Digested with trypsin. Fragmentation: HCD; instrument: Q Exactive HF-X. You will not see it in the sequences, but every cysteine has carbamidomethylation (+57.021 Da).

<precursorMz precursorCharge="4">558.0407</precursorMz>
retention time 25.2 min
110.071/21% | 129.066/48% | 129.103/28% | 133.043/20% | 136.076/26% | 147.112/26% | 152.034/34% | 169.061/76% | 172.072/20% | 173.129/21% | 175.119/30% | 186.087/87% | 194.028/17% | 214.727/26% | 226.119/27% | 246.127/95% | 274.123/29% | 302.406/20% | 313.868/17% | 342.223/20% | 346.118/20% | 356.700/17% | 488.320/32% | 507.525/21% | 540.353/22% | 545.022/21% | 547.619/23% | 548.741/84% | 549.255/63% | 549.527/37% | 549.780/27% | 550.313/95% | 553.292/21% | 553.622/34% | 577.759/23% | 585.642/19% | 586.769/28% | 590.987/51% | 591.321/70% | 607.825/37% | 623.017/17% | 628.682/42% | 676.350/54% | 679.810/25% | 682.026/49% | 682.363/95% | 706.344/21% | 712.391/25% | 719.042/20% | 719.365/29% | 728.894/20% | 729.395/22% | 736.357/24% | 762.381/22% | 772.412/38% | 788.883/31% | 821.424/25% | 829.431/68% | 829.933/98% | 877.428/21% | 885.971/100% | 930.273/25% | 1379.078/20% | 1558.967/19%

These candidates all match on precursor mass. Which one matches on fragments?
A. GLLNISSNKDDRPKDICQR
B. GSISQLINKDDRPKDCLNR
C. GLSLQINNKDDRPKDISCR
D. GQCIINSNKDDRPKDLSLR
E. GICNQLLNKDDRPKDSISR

GQCIINSNKDDRPKDLSLR, choice D.

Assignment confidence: 99%
Assigned peaks: 133.043 -> immonium C(cam); 169.061 -> b2-NH3; 175.119 -> y1; 186.087 -> b2; 346.118 -> b3; 488.320 -> y4; 550.313 -> y9++; 553.292 -> y14+++; 553.622 -> y14+++ M+1; 590.987 -> y15+++; 591.321 -> y15+++ M+1; 607.825 -> y10++; 628.682 -> y16+++; 682.026 -> y17+++; 682.363 -> y17+++ M+1; 728.894 -> y12++; 729.395 -> y12++ M+1; 772.412 -> y13++; 829.431 -> y14++; 829.933 -> y14++ M+1; 885.971 -> y15++